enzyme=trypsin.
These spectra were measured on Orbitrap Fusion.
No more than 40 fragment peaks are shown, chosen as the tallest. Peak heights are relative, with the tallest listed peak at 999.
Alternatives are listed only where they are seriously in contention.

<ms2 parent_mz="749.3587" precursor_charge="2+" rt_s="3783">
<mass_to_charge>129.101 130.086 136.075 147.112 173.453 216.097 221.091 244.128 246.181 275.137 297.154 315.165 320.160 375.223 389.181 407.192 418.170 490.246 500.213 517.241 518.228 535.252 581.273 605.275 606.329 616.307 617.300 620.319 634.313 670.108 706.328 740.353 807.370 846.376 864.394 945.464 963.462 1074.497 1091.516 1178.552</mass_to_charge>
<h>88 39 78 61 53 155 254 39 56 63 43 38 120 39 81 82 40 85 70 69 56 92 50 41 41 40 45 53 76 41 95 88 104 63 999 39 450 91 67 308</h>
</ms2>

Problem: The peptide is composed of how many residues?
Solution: It contains 14 residues.

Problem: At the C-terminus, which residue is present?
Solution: That is lysine (K).

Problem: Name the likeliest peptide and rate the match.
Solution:
* YGVSQVGTTDDEVK, 0.99

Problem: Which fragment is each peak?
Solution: 864.394 y8 | 963.462 y9 | 1178.552 y11 | 221.091 b2 | 216.097 int SQ | 320.160 b3 | 807.370 y7 | 706.328 y6 | 535.252 b5 | 1074.497 y10-NH3 | 740.353 precursor-H2O²⁺ | 129.101 y1-H2O | 490.246 y4 | 407.192 b4 | 389.181 b4-H2O | 136.075 Imm-Y | 634.313 b6 | 517.241 b5-H2O | 1091.516 y10 | 846.376 y8-H2O | 147.112 y1 | 246.181 y2 | 518.228 b5-NH3 | 581.273 y11-NH3²⁺ | 297.154 int VSQ-H2O | 605.275 y5 | 616.307 b6-H2O | 130.086 y1-NH3 | 375.223 y3 | 244.128 int GVS | 315.165 int VSQ

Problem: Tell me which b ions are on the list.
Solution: b2, b3, b4, b5 and b6.